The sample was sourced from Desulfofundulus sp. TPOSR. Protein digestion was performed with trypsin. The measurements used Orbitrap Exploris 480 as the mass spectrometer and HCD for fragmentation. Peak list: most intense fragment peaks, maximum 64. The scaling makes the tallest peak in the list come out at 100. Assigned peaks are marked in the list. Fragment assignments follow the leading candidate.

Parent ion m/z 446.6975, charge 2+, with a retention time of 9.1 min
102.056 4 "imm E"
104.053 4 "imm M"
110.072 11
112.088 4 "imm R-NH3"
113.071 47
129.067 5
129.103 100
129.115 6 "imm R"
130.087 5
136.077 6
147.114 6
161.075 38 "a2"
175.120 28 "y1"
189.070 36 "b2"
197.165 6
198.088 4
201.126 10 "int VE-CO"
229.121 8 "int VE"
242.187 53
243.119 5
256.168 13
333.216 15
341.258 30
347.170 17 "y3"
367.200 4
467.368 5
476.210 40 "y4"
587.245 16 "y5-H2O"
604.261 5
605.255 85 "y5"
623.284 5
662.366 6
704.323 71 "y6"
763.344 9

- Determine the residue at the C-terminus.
  R (arginine).

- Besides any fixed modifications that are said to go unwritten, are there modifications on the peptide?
  No, there is none to report.

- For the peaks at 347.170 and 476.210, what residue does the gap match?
  The spacing comes out at 129.040. That corresponds to glutamate (E), residue mass 129.043.

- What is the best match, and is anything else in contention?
  GMVEEGDR
How sure: almost certain, 99%
Next best: none

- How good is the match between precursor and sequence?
  The expected m/z is 446.6951, making the error +5.4 ppm.

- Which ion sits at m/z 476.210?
  m/z 476.210 is y4: the last 4 residues (EGDR), charge 1+.

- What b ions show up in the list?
  b2.

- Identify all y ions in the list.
  y1, y3, y4, y5 and y6.